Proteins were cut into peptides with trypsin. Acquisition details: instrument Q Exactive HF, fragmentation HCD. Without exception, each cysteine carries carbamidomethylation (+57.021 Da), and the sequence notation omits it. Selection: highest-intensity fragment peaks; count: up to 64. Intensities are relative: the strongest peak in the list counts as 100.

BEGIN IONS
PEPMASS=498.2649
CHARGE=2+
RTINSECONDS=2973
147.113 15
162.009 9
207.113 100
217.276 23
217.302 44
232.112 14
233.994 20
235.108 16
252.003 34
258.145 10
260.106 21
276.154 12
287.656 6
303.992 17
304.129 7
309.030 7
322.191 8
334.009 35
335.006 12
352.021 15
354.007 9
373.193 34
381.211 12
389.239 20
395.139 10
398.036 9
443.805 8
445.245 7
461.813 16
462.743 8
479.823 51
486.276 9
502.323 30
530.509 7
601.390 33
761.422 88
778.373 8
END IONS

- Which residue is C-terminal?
  Lysine, written K.

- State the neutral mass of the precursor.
  Taking the proton mass 1.00728 off the m/z and then multiplying by 2 gives 994.515 Da.

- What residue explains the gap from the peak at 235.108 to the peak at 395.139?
  Measured gap 160.031 versus residue mass 160.031: a match to cysteine (C) with carbamidomethylation.

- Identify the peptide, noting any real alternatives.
  AYCVILEK
Estimated confidence: high

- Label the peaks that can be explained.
  y1: 147.113
a2: 207.113
CV-CO internal: 232.112
b2: 235.108
y2-H2O: 258.145
CV internal: 260.106
y2: 276.154
CVI internal: 373.193
y6^2+: 381.211
y3: 389.239
b3: 395.139
y7^2+: 462.743
CVIL internal: 486.276
y4: 502.323
y5: 601.390
y6: 761.422

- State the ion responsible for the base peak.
  Assignment for m/z 207.113: a2, i.e. the first 2 residues (AY), charge 1+, minus CO.

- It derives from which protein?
  Cellular retinaldehyde-binding protein a (rlbp1a, Q6PC74), residues 178 to 185 (shared; other genes: 1).

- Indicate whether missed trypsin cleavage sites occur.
  It has none.